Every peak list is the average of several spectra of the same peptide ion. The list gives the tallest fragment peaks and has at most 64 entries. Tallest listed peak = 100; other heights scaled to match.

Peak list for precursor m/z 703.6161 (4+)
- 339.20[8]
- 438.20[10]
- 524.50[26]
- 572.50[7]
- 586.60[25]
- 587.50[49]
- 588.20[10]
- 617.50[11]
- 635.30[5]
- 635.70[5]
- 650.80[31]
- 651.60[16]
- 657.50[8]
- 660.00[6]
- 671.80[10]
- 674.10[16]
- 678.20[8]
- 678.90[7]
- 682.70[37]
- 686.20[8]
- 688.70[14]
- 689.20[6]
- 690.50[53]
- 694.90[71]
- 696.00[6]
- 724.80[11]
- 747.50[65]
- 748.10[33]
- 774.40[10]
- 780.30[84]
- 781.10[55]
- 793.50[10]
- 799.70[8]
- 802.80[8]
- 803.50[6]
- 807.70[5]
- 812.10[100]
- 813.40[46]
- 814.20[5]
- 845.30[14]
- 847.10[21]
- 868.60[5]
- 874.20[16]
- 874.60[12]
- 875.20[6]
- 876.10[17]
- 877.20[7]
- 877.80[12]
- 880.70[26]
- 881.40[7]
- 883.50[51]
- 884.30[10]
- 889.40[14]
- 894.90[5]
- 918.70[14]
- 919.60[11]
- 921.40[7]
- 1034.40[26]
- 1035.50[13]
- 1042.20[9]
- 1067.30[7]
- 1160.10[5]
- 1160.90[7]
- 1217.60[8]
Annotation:
* 524.50 = y8++
* 617.50 = y10++ +AD
* 674.10 = y11++ +L
* 747.50 = y12++ +F
* 812.10 = y13++ +E
* 880.70 = y14++ +H
* 587.50 = y14+++
* 1042.20 = y17++ +PLL
* 780.30 = y19+++ +VR
* 813.40 = y20+++ +V
* 847.10 = y21+++ +T
* 876.10 = y22+++ +S
* 894.90 = y23+++ +G
* 660.00 = b12++
* 921.40 = b9-H2O+
* 1160.10 = b20-H2O++
Rank 1: EGSTVVRPLLHEFLADRETWNVDK
How sure: almost certain
Modifications: none | Chemical formula: C125H195N35O39 | Calculated mass: 2810.4351 Da | Backbone bonds with an ion: 12 of 23

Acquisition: This one is from Rattus norvegicus. Fragmentation by CID. Expect fragment mass errors of up to 0.5 m/z.